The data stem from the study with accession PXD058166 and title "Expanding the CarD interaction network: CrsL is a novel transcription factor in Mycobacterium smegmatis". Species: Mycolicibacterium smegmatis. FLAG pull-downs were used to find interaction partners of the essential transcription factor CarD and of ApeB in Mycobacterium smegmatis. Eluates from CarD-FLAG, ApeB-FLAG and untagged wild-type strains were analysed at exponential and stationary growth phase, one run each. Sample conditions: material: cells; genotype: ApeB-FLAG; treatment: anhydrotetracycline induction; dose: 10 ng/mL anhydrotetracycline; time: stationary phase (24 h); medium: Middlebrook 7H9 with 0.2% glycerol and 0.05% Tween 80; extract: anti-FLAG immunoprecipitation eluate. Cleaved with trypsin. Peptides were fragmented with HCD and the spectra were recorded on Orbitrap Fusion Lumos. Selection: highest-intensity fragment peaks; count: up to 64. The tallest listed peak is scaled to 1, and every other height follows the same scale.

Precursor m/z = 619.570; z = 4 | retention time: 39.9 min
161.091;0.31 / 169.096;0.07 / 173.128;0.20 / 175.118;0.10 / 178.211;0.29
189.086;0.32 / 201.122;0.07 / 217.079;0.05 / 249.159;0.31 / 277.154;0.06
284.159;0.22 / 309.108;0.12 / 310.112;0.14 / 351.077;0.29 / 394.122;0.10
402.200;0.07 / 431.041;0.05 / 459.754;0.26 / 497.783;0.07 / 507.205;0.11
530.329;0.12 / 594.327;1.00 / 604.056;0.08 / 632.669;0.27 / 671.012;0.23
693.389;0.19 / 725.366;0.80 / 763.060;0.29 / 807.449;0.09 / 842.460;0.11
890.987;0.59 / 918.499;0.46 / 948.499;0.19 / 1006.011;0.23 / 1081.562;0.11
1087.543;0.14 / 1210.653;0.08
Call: TSLYDDPAFQKKYPQYEIIR (prob. 0.99)
Monoisotopic mass: 2474.2482 Da; Matched intensity: 84%; Bonds covered: 11 of 19; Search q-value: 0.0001; Precursor neutral mass: 2474.251 Da; Residues the ladder does not order: T1-S2, A8-K12, P14-Q15, E17-I19
Assigned peaks:
594.327 → y14+++
725.366 → y17+++
890.987 → y14++
918.499 → y7+
189.086 → b2+
161.091 → a2+
249.159 → LY-CO internal
763.060 → y18+++
632.669 → y15+++
459.754 → y7++
1006.011 → y16++
671.012 → y16+++
284.159 → b3-H2O+
173.128 → SL-CO internal
693.389 → y5+
948.499 → y15++
1087.543 → y17++
530.329 → y4+
1081.562 → y8+
842.460 → y13++
507.205 → LYDD internal
394.122 → YDD internal
175.118 → y1+
169.096 → PA internal
201.122 → SL internal
277.154 → LY internal